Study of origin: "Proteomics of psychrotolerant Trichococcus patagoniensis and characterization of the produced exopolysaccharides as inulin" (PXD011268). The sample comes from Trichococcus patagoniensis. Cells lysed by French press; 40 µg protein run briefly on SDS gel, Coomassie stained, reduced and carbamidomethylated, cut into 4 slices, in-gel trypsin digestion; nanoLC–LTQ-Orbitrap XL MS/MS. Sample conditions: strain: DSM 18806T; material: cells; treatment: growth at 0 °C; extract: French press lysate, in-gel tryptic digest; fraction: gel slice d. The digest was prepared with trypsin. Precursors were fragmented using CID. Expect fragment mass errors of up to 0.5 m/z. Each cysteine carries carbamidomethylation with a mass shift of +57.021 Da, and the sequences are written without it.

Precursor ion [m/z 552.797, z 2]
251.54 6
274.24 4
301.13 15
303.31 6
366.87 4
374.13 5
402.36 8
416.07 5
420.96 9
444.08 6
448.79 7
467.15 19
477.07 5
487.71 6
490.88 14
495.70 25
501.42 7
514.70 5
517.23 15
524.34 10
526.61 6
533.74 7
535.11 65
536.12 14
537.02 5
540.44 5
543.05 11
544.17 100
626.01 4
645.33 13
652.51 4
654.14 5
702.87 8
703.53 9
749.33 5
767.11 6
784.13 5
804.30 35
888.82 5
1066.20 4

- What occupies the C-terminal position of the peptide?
  Arginine, written R.

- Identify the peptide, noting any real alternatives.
  NGETWTIKR [secure, 99%]

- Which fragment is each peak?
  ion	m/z
b3+	301.13
y2+	303.31
a4+	374.13
b4+	402.36
y7++	467.15
y8++	495.70
y4+	517.23
precursor-H2O++	544.17
y5+	703.53
y6+	804.30

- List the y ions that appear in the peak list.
  y2, y4, y5, y6, y7 and y8.